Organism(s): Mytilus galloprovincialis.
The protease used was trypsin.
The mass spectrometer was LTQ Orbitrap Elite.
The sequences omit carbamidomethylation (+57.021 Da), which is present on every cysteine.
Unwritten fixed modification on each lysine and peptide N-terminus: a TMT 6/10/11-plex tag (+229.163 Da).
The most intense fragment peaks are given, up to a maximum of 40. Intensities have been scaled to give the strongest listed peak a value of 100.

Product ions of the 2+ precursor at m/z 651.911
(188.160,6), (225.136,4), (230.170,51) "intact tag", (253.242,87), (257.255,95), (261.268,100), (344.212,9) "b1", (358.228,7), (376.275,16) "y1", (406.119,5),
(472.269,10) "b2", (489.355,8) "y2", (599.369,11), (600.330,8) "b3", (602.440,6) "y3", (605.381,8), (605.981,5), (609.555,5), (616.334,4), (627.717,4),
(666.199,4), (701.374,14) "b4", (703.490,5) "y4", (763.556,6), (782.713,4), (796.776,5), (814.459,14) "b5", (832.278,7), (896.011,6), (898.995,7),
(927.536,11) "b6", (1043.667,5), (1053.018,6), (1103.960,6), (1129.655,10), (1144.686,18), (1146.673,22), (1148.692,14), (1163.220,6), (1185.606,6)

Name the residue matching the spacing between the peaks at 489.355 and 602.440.
The gap amounts to 113.085; the matching residue is leucine or isoleucine (L/I) at residue mass 113.084.

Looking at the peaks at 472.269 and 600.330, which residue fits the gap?
The separation is 128.061, consistent with glutamine (Q) at residue mass 128.059.

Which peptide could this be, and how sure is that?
{"NQQTLIK": "99%"}

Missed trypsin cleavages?
There are none.